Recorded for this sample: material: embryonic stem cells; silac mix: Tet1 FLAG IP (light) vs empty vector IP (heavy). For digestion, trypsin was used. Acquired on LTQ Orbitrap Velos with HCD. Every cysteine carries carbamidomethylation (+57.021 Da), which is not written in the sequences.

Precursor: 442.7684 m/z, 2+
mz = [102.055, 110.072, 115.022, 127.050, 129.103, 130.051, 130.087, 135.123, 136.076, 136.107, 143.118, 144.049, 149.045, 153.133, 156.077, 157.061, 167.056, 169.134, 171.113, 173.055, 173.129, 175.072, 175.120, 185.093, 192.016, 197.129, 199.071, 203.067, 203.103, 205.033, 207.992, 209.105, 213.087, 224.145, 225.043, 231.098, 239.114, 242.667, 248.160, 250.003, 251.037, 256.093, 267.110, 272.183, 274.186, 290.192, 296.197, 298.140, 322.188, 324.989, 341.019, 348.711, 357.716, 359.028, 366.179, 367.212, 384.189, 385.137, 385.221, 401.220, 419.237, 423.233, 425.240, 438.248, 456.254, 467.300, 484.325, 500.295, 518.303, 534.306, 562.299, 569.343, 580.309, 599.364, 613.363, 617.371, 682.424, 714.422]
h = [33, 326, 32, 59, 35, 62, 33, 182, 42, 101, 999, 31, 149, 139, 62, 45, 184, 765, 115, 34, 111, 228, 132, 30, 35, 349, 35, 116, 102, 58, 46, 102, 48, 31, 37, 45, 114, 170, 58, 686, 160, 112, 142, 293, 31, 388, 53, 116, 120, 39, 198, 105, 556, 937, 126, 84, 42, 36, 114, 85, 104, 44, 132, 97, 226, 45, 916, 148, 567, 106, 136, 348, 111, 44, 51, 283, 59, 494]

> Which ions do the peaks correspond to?
153.13: y1 +K[Label:13C(6)]
290.19: y2 +H
419.24: y3 +E
518.30: y4 +V
617.37: y5 +V
714.42: y6 +P
357.72: y6++
171.11: b2 +GI
135.12: y1-H2O
136.11: y1-NH3
272.18: y2-H2O
401.22: y3-H2O
500.30: y4-H2O
599.36: y5-H2O
348.71: y6-H2O++
143.12: a2
296.20: internal PVV
366.18: internal VEH
425.24: internal PVVE
562.30: internal PVVEH
102.06: imm. E
110.07: imm. H

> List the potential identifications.
GIPVVEHK[Label:13C(6)] (high, 99%)

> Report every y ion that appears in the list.
y1, y2, y3, y4, y5 and y6.